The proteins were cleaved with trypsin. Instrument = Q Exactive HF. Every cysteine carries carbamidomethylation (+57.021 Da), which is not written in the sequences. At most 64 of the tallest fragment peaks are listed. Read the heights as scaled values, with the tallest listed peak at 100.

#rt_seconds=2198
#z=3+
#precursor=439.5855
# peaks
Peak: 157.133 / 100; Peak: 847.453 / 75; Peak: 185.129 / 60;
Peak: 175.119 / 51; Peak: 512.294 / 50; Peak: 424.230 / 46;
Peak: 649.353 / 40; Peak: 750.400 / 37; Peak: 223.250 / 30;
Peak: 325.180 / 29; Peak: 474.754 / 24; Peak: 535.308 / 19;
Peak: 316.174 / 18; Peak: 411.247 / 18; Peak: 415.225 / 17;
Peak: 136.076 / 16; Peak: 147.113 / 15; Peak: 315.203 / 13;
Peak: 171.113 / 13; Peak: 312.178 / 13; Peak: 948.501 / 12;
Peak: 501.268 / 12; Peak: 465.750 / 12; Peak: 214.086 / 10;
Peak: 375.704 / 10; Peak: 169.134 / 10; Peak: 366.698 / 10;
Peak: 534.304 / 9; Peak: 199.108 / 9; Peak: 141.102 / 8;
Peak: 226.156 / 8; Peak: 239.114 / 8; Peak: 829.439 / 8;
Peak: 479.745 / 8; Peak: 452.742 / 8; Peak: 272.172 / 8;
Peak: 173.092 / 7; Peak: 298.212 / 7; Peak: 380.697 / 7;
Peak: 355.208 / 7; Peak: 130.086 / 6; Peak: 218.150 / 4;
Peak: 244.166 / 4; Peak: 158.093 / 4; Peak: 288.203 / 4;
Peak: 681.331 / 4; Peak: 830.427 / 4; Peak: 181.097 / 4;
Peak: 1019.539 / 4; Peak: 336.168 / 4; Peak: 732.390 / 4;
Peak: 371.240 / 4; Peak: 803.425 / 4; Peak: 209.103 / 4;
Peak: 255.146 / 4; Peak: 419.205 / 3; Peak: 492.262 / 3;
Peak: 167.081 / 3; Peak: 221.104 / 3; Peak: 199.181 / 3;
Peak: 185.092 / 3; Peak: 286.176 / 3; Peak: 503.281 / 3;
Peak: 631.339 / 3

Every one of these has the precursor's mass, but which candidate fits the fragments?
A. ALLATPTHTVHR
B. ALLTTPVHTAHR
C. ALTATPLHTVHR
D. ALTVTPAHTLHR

A, sequence ALLATPTHTVHR. Totals of matched b and y ions: 15 for A, 6 for B, 9 for C and 5 for D.

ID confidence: 0.99
Annotated peaks:
175.12	y1
312.18	y2
411.25	y3
512.29	y4
649.35	y5
325.18	y5 2+
750.40	y6
375.70	y6 2+
847.45	y7
424.23	y7 2+
948.50	y8
474.75	y8 2+
1019.54	y9
185.13	b2
298.21	b3
158.09	y1-NH3
631.34	y5-H2O
316.17	y5-H2O 2+
732.39	y6-H2O
366.70	y6-H2O 2+
829.44	y7-H2O
830.43	y7-NH3
415.23	y7-H2O 2+
465.75	y8-H2O 2+
501.27	y9-H2O 2+
157.13	a2
171.11	int. TP-CO
173.09	int. AT
181.10	int. TP-H2O
199.11	int. TP
221.10	int. TH-H2O
239.11	int. TH
286.18	int. LAT
336.17	int. PTH